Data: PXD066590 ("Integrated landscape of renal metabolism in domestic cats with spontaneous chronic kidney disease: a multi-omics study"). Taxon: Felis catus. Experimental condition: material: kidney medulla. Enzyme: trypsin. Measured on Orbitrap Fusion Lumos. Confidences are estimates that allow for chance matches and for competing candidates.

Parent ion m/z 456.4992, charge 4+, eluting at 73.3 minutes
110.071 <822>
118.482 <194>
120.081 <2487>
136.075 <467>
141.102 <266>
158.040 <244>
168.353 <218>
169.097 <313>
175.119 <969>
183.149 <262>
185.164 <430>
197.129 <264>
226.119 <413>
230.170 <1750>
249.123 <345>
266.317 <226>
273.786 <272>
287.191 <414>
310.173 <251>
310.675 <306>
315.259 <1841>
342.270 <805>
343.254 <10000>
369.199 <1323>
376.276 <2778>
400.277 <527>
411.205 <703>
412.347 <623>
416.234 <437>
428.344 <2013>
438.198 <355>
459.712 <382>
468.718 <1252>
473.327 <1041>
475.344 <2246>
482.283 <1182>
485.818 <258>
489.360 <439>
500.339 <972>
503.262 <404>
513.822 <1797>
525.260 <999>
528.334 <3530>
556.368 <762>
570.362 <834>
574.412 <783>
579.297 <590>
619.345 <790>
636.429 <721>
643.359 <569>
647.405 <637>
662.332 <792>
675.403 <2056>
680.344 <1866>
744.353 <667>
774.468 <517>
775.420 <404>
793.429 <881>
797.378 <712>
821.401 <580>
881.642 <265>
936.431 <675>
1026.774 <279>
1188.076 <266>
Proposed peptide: [TMT6plex]-GLGAFVIDSDHLGHR (secure)
Modifications: a TMT 6/10/11-plex tag on the N-terminus
Chemical formula: C78[13C]4H128N23[15N]O23
Precursor error: -0.6 ppm
Cleavages seen: 11 of 14
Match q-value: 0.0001
Protein: BHLH domain-containing protein (COASY, A0ABI7X255)
Matched peaks: 110.071 (immonium H), 120.081 (immonium F), 175.119 (y1), 230.170 (tag ion), 287.191 (b1), 310.173 (y5++), 369.199 (y3), 400.277 (b2), 411.205 (y7++), 459.712 (y8-H2O++), 468.718 (y8++), 482.283 (y4), 500.339 (a4), 525.260 (y9++), 528.334 (b4), 619.345 (y5), 647.405 (a5), 675.403 (b5), 774.468 (b6), 821.401 (y7), 936.431 (y8)